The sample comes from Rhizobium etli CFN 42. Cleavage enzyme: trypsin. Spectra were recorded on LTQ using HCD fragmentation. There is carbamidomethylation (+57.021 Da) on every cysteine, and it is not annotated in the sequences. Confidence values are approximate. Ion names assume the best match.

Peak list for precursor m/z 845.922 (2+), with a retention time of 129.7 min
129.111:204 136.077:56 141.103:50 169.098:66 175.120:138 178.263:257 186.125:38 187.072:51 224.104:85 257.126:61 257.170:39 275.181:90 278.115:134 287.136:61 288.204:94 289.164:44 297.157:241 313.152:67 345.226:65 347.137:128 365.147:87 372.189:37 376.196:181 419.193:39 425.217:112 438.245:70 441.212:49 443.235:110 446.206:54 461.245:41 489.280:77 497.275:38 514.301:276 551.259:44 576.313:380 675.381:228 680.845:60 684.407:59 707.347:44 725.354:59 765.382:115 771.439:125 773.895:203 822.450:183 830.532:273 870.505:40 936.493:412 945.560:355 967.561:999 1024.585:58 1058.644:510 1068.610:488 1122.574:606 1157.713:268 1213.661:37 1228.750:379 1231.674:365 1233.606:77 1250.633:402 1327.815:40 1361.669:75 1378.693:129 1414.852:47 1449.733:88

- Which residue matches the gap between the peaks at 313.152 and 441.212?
  For a gap of 128.060, the match is glutamine (Q), with residue mass 128.059.

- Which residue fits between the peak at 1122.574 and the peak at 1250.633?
  The spacing of 128.059 matches glutamine (Q), whose residue mass is 128.059.

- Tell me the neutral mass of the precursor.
  (m/z − 1.00728) × 2 = 1689.829 Da.

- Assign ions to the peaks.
  175.120: y1+
289.164: y2+
376.196: y3+
489.280: y4+
576.313: y5+
675.381: y6+
822.450: y7+
936.493: y8+
1122.574: y9+
1250.633: y10+
1378.693: y11+
1449.733: y12+
773.895: y13++
313.152: b4+
441.212: b5+
1233.606: y10-NH3+
1361.669: y11-NH3+
680.845: y11-H2O++
765.382: y13-NH3++
224.104: b3-H2O+
551.259: b6-H2O+
297.157: internal PAQ
425.217: internal PAQQ

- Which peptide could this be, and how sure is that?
  1) GSPAQQWNFVSLSNR	high, 99%